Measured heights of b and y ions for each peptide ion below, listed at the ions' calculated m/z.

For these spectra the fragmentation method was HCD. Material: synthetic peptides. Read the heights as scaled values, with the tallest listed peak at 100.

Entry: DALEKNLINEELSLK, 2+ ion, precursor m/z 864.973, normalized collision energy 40
[147.113,81] (y1)
[187.071,100] (b2)
[260.197,46] (y2)
[300.155,64] (b3)
[347.229,79] (y3)
[392.714,1] (b7++)
[429.198,24] (b4)
[449.256,2] (b8++)
[460.313,39] (y4)
[557.293,8] (b5)
[570.798,4] (b10++)
[589.356,21] (y5)
[635.320,2] (b11++)
[650.877,3] (y11++)
[671.336,27] (b6)
[718.398,14] (y6)
[784.420,21] (b7)
[832.441,30] (y7)
[897.504,9] (b8)
[945.525,19] (y8)
[1011.547,3] (b9)
[1058.609,11] (y9)
[1140.589,2] (b10)
[1172.652,12] (y10)
[1300.747,4] (y11)

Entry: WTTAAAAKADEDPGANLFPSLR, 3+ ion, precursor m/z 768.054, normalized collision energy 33
[175.119,20] (y1)
[288.134,64] (b2)
[375.235,7] (y3)
[389.182,7] (b3)
[472.288,100] (y4)
[536.301,38] (y10++)
[619.356,78] (y5)
[732.440,28] (y6)
[815.415,9] (y15++)
[846.483,49] (y7)
[872.462,7] (b9)
[886.452,10] (y17++)
[917.520,10] (y8)
[921.971,13] (y18++)
[957.489,13] (y19++)
[974.542,24] (y9)
[987.489,7] (b10)
[1008.013,29] (y20++)
[1071.595,93] (y10)
[1186.621,6] (y11)
[1231.559,20] (b12)
[1430.691,12] (y13)
[1501.728,12] (y14)

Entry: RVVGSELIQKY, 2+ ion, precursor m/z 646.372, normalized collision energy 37
[182.081,2] (y1)
[256.177,2] (b2)
[310.176,24] (y2)
[355.245,2] (b3)
[412.267,3] (b4)
[438.235,1] (y3)
[499.299,6] (b5)
[628.341,100] (b6)
[741.425,89] (b7)
[854.509,47] (b8)
[982.568,33] (b9)
[1110.663,1] (b10)

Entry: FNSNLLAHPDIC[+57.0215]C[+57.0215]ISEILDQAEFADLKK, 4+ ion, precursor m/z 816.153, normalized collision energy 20
[147.113,3] (y1)
[262.119,61] (b2)
[349.151,10] (b3)
[388.292,4] (y3)
[525.285,3] (y9++)
[576.278,9] (b5)
[721.424,3] (y6)
[760.399,9] (b7)
[760.404,9] (y13++)
[789.052,14] (y20+++)
[803.920,14] (y14++)
[828.387,5] (b14++)
[834.738,5] (y21+++)
[850.467,5] (y7)
[858.417,19] (y22+++)
[896.112,36] (y23+++)
[921.504,5] (y8)
[933.807,17] (y24+++)
[940.477,7] (y16++)
[971.821,19] (y25+++)
[1000.832,100] (y26+++)
[1038.846,22] (y27+++)
[1039.167,40] (b27+++)
[1049.563,5] (y9)
[1164.589,7] (y10)
[1183.074,11] (y20++)

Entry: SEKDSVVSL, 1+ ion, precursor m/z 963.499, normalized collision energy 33
[217.082,7] (b2)
[345.177,9] (b3)
[460.204,94] (b4)
[547.236,58] (b5)
[646.304,100] (b6)
[745.373,69] (b7)
[747.425,11] (y7)
[832.405,22] (b8)

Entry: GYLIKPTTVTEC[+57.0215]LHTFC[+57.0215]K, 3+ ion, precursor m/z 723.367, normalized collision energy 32
[147.113,28] (y1)
[221.092,59] (b2)
[307.143,10] (y2)
[334.176,100] (b3)
[447.260,21] (b4)
[454.212,11] (y3)
[483.220,7] (y7++)
[555.260,26] (y4)
[692.318,42] (y5)
[797.374,69] (y13++)
[805.403,20] (y6)
[861.421,49] (y14++)
[965.433,24] (y7)
[1094.476,9] (y8)
[1195.523,44] (y9)

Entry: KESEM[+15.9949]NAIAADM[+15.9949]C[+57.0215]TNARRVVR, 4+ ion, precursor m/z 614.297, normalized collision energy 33
[173.092,2] (b3++)
[175.119,28] (y1)
[258.145,9] (b2)
[311.131,10] (b5++)
[345.177,3] (b3)
[368.153,31] (b6++)
[373.256,3] (y3)
[403.671,43] (b7++)
[426.889,20] (y10+++)
[465.231,4] (y11+++)
[474.219,9] (b4)
[486.297,3] (y8++)
[488.910,12] (y12+++)
[512.589,24] (y13+++)
[550.284,15] (y14+++)
[566.312,7] (y9++)
[573.963,10] (y15+++)
[611.977,4] (y16+++)
[621.255,18] (b5)
[639.830,19] (y10++)
[697.343,18] (y11++)
[704.003,4] (y18+++)
[732.862,33] (y12++)
[733.014,17] (y19+++)
[735.298,48] (b6)
[768.380,100] (y13++)
[776.028,10] (y20+++)
[806.335,45] (b7)
[824.922,35] (y14++)
[860.441,7] (y15++)
[917.462,5] (y16++)
[919.419,6] (b8)

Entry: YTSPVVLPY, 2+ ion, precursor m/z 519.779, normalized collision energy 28
[182.081,39] (y1)
[265.118,3] (b2)
[279.134,100] (y2)
[392.218,12] (y3)
[548.271,3] (b5)
[647.340,8] (b6)
[760.424,7] (b7)